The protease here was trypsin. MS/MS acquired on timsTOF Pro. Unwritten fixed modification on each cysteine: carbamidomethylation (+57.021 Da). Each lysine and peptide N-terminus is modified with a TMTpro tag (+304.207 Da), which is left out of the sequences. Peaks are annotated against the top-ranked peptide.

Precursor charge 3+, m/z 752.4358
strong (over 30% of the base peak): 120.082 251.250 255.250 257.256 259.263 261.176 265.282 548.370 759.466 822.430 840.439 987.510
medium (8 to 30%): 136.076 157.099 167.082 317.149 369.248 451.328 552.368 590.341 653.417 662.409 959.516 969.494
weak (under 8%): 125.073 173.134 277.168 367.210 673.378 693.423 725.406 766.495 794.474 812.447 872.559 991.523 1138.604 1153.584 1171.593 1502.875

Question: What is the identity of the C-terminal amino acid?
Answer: Lysine (K).

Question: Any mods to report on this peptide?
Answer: No, none.

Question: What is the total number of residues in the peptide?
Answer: Residues: 15.

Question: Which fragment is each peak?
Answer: imm F at 120.082, imm Y at 136.076, y1 at 451.328, y2 at 548.370, b3 at 590.341, y3 at 662.409, y4 at 759.466, a5 at 812.447, b5-H2O at 822.430, b5 at 840.439, y5 at 872.559, a6 at 959.516, b6-H2O at 969.494, b6 at 987.510, b8-H2O at 1153.584, b8 at 1171.593, y11 at 1502.875

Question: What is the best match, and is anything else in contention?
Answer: GIDYSFPSLVLPNPK, firm

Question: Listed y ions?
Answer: y1, y2, y3, y4, y5 and y11.